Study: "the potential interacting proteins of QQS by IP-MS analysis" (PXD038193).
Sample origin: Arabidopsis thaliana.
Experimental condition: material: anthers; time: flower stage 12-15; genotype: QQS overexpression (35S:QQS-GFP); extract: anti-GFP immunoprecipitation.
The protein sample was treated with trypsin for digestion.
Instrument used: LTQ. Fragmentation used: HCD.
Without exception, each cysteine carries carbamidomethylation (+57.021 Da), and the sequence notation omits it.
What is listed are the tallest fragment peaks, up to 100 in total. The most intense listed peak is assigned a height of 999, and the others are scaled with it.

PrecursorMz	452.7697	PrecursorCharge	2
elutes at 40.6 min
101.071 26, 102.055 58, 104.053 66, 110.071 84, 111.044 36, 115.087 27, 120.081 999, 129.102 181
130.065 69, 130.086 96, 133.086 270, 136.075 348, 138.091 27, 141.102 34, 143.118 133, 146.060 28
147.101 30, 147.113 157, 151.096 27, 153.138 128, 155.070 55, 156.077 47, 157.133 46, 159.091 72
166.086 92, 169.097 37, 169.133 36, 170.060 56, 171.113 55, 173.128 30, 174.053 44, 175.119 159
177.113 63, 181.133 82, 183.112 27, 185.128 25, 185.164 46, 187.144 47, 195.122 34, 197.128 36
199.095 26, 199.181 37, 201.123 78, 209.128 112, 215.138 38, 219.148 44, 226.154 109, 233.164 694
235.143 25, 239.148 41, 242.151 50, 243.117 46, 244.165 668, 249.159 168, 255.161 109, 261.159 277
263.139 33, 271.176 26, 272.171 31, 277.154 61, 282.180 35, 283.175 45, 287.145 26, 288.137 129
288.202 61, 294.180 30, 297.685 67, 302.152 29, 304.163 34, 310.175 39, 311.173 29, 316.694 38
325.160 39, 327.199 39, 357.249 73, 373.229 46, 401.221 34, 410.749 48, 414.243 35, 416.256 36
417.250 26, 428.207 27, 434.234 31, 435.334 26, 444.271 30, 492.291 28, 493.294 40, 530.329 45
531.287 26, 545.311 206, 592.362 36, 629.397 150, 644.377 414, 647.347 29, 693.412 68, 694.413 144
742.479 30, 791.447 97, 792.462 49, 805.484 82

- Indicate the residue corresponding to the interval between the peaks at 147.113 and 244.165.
  Taking the difference yields 97.052, in agreement with proline (P), residue mass 97.053.

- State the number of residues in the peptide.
  Residues: 8.

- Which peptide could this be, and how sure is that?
  #1 LFVGMLPK	very high

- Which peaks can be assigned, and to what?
  120.08 imm F
233.16 a2
244.17 y2
644.38 y6
261.16 b2
545.31 y5
129.10 y1-H2O
147.11 y1
288.14 internal-VGM
226.15 y2-H2O
791.45 y7
130.09 y1-NH3
357.25 y3
104.05 imm M
304.16 internal-FVG
401.22 internal-VGML
302.15 internal-GML
417.25 b4

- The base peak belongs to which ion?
  You are looking at imm F at m/z 120.081, which corresponds to the immonium ion of phenylalanine.

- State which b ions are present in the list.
  b2 and b4.

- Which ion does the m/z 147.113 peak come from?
  The ion at m/z 147.113 is y1, corresponding to the last residue (K), charge 1+.